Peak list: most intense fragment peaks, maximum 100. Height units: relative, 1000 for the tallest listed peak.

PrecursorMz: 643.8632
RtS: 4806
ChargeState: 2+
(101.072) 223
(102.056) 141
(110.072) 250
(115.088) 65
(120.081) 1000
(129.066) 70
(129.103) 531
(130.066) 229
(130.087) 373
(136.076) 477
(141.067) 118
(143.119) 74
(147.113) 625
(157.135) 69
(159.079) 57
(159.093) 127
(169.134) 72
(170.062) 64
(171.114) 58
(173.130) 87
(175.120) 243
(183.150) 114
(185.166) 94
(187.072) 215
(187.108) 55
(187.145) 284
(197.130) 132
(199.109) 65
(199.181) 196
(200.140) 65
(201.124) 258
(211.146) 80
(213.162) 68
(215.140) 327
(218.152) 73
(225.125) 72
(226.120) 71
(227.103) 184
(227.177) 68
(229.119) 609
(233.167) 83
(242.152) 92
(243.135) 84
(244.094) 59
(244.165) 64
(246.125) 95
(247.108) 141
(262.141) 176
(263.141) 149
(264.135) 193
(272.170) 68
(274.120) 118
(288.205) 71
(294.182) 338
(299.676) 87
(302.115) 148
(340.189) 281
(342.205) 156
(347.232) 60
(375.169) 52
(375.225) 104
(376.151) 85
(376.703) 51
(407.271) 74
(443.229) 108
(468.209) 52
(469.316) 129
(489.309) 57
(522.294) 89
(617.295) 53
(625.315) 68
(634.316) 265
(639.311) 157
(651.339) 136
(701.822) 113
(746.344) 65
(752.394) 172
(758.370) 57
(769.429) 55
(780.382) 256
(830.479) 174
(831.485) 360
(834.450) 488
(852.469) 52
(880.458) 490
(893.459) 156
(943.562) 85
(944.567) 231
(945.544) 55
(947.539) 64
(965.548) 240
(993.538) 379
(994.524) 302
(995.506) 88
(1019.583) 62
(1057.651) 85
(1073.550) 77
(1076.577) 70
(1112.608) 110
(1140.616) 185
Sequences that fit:
- (pyro)-QRLEELQLFK: secure, 99%
Calculated monoisotopic mass: 1285.7030 Da
Matched intensity: 31%
Bonds covered: 6 of 9
From protein: Pseudouridylate synthase 7 homolog (PUS7, Q96PZ0)
Precursor neutral mass: 1285.712 Da
Annotation: 101.07 (immonium Q), 102.06 (immonium E), 120.08 (immonium F), 129.10 (y1-18), 130.09 (y1-17), 147.11 (y1), 294.18 (y2), 376.70 (b6^2+), 407.27 (y3), 639.31 (b5), 752.39 (b6), 880.46 (b7), 965.55 (a8), 993.54 (b8), 1019.58 (y8), 1112.61 (a9), 1140.62 (b9)

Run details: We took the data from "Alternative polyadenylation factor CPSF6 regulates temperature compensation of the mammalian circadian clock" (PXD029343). This sample is of Homo sapiens origin. Recorded for this sample: strain: U-2 OS; material: cells. Peptides were generated by digestion with trypsin. Acquisition: HCD on Q Exactive HF.